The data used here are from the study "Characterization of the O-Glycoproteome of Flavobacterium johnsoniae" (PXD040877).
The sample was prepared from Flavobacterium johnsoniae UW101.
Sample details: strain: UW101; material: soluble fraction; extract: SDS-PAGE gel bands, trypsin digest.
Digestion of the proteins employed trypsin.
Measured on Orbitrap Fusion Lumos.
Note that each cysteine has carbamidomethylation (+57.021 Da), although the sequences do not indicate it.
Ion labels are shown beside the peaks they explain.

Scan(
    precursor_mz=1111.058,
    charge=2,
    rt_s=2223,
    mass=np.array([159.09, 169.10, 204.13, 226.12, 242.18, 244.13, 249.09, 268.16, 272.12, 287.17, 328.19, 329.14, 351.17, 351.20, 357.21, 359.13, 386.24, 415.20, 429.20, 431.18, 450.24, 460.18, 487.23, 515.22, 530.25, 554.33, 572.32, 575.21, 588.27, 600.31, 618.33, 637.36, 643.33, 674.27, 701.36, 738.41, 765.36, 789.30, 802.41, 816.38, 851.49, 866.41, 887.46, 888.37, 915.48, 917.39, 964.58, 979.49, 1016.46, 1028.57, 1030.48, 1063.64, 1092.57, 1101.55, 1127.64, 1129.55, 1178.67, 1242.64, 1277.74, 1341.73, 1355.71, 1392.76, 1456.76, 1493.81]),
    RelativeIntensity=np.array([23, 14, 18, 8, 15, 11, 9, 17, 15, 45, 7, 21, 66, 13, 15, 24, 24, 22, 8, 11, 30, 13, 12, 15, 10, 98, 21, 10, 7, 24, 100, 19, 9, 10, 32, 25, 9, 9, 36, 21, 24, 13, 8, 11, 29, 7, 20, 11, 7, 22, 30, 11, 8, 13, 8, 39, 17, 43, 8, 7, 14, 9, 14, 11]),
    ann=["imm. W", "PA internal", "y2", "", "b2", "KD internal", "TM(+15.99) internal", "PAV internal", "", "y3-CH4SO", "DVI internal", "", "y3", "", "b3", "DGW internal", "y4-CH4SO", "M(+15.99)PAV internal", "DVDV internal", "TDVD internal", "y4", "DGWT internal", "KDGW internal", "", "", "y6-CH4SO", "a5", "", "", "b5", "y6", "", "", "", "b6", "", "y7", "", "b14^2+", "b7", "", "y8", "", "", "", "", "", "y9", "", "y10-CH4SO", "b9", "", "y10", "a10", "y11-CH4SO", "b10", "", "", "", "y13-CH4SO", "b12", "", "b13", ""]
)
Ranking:
  IKDGWTDVDVIITM(+15.99)PAVM(+15.99)GK, probability 99%
Modified residues: oxidation on M14 and oxidation on M18
Calculated monoisotopic mass: 2220.1170 Da
Intensity explained: 71%
Precursor neutral mass: 2220.101 Da
Order not fixed by the main ion series: I1-K2, G4-W5, V8-D9, P15-A16, G19-K20